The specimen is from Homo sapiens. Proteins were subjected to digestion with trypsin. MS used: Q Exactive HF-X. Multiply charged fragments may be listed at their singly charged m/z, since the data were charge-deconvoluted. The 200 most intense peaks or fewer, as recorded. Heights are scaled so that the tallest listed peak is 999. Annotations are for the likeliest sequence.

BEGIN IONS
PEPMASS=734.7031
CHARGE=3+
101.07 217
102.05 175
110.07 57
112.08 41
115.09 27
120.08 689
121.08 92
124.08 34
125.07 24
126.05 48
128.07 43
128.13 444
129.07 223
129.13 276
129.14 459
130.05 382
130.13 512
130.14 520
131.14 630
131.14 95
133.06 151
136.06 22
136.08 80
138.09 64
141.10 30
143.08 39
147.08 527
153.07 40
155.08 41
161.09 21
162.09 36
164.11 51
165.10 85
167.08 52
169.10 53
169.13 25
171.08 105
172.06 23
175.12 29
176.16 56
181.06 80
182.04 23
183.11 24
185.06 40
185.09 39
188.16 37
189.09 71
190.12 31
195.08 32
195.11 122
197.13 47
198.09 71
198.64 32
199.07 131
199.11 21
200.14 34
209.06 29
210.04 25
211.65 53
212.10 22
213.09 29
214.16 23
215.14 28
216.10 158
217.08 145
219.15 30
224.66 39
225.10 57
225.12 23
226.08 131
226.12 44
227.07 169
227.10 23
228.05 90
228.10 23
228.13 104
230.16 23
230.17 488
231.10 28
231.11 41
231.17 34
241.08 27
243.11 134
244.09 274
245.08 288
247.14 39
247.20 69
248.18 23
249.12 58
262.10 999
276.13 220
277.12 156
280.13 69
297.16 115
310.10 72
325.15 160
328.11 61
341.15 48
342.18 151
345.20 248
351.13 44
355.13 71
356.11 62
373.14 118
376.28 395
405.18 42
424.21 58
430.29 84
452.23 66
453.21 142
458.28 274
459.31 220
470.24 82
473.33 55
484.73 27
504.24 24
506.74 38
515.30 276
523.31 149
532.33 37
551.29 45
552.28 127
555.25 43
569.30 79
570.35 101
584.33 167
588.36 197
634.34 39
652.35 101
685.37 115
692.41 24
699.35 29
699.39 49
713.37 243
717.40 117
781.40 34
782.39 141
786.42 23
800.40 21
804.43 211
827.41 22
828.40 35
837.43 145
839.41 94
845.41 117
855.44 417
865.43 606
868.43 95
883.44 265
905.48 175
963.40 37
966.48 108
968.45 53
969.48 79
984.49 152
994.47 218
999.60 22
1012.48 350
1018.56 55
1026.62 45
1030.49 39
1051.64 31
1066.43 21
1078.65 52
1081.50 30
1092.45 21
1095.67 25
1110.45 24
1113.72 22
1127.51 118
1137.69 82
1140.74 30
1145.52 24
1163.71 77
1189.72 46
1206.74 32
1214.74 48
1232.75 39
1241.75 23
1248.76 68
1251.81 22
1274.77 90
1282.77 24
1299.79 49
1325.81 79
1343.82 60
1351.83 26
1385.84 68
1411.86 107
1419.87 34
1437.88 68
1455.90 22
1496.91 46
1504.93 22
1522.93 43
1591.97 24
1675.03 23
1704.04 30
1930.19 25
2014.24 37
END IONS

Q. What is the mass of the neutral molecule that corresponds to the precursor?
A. Applying (m/z − 1.00728) × 3 yields 2201.087 Da.

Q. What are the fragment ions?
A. 376.28 is y1 +K[TMT6plex] | 523.31 is y2 +M[Oxidation] | 652.35 is y3 +E | 781.40 is y4 +E | 868.43 is y5 +S | 969.48 is y6 +T | 243.11 is b2 +QN | 342.18 is b3 +V | 470.24 is b4 +Q | 569.30 is b5 +V | 845.41 is b7 +FE | 459.31 is y2-CH4SO | 588.36 is y3-CH4SO | 634.34 is y3-H2O | 717.40 is y4-CH4SO | 804.43 is y5-CH4SO | 905.48 is y6-CH4SO | 1018.56 is y7-CH4SO | 225.10 is b2-H2O | 226.08 is b2-NH3 | 325.15 is b3-NH3 | 452.23 is b4-H2O | 453.21 is b4-NH3 | 551.29 is b5-H2O | 552.28 is b5-NH3 | 699.35 is b6-NH3 | 827.41 is b7-H2O | 101.07 is a1 | 713.37 is precursor-CH4SO 3+ | 102.05 is imm(E) | 120.08 is imm(F) | 230.17 is whole tag | 128.13 is reporter ion | 129.13 is reporter ion | 129.14 is reporter ion | 130.13 is reporter ion | 130.14 is reporter ion | 131.14 is reporter ion | 131.14 is reporter ion | 121.08 is imm(F) iso1 | 231.17 is whole tag iso1

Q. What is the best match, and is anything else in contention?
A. QNVQVFEFQLTSEEM[Oxidation]K[TMT6plex] [0.99]